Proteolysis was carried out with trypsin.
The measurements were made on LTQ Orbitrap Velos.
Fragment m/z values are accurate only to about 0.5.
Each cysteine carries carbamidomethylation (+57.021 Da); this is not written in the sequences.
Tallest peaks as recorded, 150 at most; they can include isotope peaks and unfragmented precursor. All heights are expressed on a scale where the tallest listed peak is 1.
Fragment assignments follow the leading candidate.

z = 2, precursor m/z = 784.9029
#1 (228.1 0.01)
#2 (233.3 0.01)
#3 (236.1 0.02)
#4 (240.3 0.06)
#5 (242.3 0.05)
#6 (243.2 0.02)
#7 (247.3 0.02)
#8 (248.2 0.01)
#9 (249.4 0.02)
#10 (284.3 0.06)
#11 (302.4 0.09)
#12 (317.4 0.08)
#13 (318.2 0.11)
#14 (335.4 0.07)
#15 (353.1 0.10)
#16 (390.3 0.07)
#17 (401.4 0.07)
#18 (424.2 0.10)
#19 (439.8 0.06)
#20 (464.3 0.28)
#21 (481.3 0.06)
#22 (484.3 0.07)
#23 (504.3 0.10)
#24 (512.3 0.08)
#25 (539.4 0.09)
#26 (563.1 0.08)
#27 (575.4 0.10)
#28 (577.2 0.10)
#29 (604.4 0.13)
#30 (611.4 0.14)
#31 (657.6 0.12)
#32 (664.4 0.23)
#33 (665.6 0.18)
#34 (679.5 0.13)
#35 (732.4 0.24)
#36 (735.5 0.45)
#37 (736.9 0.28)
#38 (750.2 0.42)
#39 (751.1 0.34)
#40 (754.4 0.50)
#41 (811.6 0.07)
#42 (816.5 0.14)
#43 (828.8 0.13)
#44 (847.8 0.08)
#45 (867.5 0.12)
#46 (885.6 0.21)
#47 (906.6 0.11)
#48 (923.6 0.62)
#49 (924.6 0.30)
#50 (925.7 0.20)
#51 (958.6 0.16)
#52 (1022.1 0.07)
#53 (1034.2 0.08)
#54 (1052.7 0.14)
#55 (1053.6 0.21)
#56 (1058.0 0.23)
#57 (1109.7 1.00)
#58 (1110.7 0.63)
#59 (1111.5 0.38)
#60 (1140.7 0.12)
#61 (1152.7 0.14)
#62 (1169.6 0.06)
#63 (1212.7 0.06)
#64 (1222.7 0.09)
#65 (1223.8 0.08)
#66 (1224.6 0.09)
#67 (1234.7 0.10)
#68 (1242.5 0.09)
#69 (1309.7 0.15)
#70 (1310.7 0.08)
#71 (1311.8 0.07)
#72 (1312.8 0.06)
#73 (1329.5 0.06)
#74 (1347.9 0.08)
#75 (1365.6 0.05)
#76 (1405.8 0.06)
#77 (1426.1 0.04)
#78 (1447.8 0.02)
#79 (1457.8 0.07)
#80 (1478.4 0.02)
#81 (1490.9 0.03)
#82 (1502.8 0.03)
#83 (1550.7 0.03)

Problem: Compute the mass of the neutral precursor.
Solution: From (m/z − 1.00728) × 2 we get 1567.791 Da.

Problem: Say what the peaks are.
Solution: 317.4 -> y3; 464.3 -> y4; 664.4 -> y6; 735.5 -> y7; 816.5 -> b9-H2O; 906.6 -> y9-NH3; 923.6 -> y9; 924.6 -> y9 13C; 1052.7 -> y10; 1109.7 -> y11; 1110.7 -> y11 13C; 1222.7 -> y12; 1223.8 -> y12 13C; 1234.7 -> b13-H2O; 1309.7 -> y13; 1310.7 -> y13 13C; 1365.6 -> b14

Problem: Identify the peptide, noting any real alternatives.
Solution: TSASIGEGMASLFLGK [0.99]